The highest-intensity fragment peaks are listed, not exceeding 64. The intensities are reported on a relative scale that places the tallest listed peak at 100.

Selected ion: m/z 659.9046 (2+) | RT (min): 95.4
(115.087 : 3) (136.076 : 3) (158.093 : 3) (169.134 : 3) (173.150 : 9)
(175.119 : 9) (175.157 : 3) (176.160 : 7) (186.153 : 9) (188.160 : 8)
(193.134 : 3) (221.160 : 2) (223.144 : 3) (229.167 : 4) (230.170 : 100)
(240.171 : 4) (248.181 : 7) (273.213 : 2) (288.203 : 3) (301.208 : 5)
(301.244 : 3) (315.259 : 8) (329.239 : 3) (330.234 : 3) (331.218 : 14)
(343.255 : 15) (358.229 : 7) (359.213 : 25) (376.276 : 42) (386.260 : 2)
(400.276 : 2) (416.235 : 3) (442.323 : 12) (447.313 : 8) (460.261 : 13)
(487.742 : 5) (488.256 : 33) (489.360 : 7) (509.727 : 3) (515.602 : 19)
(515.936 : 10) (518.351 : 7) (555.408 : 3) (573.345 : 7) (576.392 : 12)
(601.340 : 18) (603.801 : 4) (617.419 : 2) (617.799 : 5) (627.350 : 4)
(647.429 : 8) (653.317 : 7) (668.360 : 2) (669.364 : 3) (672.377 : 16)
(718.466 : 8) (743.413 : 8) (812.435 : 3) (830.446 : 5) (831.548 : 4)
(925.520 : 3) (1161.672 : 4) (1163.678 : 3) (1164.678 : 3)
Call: (tmt)-EEIAASIK(tmt)
Confidence: 99%
Modifications: a TMT 6/10/11-plex tag on the N-terminus and a TMT 6/10/11-plex tag on K8; Monoisotopic mass: 1317.7910 Da; Precursor mass error: +2.8 ppm; Intensity explained: 58%; Cleavages seen: 7 of 7; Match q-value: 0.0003; Observed mass: 1317.795 Da
Labelled peaks: 376.276 y1+; 489.360 y2+; 576.392 y3+; 647.429 y4+; 718.466 y5+; 831.548 y6+; 359.213 b1+; 488.256 b2+; 601.340 b3+; 672.377 b4+; 743.413 b5+; 830.446 b6+; 812.435 b6-H2O+; 925.520 b7-H2O+; 331.218 a1+; 460.261 a2+; 573.345 a3+; 230.170 whole tag

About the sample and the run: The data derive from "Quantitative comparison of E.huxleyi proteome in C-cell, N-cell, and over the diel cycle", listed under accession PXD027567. The sample was taken from Emiliania huxleyi. Proteolytic enzyme: trypsin. Fragmentation: HCD; instrument: Q Exactive HF.